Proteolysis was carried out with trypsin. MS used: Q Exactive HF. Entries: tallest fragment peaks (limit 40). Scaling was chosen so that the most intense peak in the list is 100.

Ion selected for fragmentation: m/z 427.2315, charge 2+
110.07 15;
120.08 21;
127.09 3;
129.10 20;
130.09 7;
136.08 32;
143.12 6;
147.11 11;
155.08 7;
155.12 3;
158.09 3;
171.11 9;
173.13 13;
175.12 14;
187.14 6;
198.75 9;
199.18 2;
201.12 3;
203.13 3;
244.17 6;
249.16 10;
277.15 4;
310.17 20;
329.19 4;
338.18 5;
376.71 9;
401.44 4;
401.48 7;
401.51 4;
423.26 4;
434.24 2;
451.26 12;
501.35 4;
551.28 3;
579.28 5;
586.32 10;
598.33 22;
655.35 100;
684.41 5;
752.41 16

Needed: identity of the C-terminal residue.
R, that is, arginine.

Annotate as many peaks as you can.
175.12  y1 +R
338.18  y2 +Y
451.26  y3 +L
598.33  y4 +F
655.35  y5 +G
752.41  y6 +P
376.71  y6^2
158.09  y1-17
434.24  y3-17
171.11  a2
127.09  int(PG-28)
155.08  int(PG)
249.16  int(LY-28)
277.15  int(LY)
120.08  immonium F
136.08  immonium Y

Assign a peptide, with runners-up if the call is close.
TPGFLYR
Assignment confidence: confident

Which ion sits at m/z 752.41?
Ion: y6. m/z: 752.41. Corresponds to the last 6 residues (PGFLYR), charge 1+.

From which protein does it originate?
Derlin (C4QDC9), residues 204 to 210.

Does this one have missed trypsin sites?
No, none.